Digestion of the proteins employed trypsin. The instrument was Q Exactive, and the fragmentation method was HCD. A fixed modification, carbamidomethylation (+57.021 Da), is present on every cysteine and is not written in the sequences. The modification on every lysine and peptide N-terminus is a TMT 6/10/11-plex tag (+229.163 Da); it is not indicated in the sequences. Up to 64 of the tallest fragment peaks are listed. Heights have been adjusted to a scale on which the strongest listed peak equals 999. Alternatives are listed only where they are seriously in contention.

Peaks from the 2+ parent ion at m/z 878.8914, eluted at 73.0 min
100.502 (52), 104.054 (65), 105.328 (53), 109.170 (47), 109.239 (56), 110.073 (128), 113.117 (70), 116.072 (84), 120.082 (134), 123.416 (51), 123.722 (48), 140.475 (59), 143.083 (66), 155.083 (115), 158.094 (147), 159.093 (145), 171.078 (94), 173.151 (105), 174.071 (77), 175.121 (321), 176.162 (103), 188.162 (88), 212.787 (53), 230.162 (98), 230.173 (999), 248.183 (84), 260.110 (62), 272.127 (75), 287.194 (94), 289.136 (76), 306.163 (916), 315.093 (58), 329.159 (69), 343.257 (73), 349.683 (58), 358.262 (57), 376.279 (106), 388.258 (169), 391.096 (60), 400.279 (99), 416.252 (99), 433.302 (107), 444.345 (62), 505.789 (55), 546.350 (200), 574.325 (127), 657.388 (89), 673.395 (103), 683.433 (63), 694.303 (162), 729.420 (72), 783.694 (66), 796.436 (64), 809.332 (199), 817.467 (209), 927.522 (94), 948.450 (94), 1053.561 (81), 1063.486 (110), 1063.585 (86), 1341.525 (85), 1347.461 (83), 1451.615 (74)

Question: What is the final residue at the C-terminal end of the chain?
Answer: It is arginine (R).

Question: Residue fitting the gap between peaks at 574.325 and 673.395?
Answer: They sit 99.070 apart, and that matches valine (V) (residue mass 99.068).

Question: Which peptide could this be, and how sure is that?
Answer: WGTVCDDSWDMR (prob. 99%)

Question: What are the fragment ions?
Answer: 104.054 imm(M); 158.094 y1-NH3+; 159.093 imm(W); 175.121 y1+; 230.173 tag ion; 289.136 y2-NH3+; 306.163 y2+; 388.258 a1+; 391.096 int. CDD; 416.252 b1+; 574.325 b3+; 673.395 b4+; 694.303 y5+; 809.332 y6+; 948.450 b6+; 1063.486 b7+; 1341.525 y11+; 1451.615 b10+

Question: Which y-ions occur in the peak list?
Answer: y1, y2, y5, y6 and y11.